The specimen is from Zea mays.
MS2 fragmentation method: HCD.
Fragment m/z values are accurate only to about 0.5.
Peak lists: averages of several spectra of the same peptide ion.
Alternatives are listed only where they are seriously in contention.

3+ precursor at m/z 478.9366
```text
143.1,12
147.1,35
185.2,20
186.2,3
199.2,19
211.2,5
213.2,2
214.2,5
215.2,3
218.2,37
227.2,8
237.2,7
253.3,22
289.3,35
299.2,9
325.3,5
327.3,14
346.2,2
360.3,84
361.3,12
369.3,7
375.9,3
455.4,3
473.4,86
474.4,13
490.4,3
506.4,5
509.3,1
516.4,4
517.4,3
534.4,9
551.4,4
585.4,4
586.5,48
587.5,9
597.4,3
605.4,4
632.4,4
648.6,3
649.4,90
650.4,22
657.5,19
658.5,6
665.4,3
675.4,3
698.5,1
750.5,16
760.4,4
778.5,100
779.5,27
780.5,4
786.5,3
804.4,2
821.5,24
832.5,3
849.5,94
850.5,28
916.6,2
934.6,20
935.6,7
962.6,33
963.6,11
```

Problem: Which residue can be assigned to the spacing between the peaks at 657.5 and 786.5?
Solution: Spacing 129.0 -> glutamate (E), residue mass 129.0.

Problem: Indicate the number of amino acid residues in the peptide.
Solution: 13 amino acid residues.

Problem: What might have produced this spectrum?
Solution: LRYTDEALIAAAK, 99%

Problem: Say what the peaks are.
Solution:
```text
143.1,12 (none)
147.1,35 (y1)
185.2,20 (none)
186.2,3 (none)
199.2,19 (none)
211.2,5 (none)
213.2,2 (none)
214.2,5 (none)
215.2,3 (none)
218.2,37 (y2)
227.2,8 (none)
237.2,7 (y5²⁺)
253.3,22 (b2-NH3)
289.3,35 (y3)
299.2,9 (none)
325.3,5 (b5²⁺)
327.3,14 (none)
346.2,2 (none)
360.3,84 (y4)
361.3,12 (y4+i)
369.3,7 (none)
375.9,3 (none)
455.4,3 (y5-H2O)
473.4,86 (y5)
474.4,13 (y5+i)
490.4,3 (none)
506.4,5 (a4)
509.3,1 (none)
516.4,4 (b4-H2O)
517.4,3 (none)
534.4,9 (b4)
551.4,4 (none)
585.4,4 (none)
586.5,48 (y6)
587.5,9 (y6+i)
597.4,3 (none)
605.4,4 (none)
632.4,4 (b5-NH3)
648.6,3 (none)
649.4,90 (b5)
650.4,22 (b5+i)
657.5,19 (y7)
658.5,6 (y7+i)
665.4,3 (none)
675.4,3 (none)
698.5,1 (none)
750.5,16 (a6)
760.4,4 (b6-H2O)
778.5,100 (b6)
779.5,27 (b6+i)
780.5,4 (none)
786.5,3 (y8)
804.4,2 (none)
821.5,24 (a7)
832.5,3 (b7-NH3)
849.5,94 (b7)
850.5,28 (b7+i)
916.6,2 (none)
934.6,20 (a8)
935.6,7 (none)
962.6,33 (b8)
963.6,11 (b8+i)
```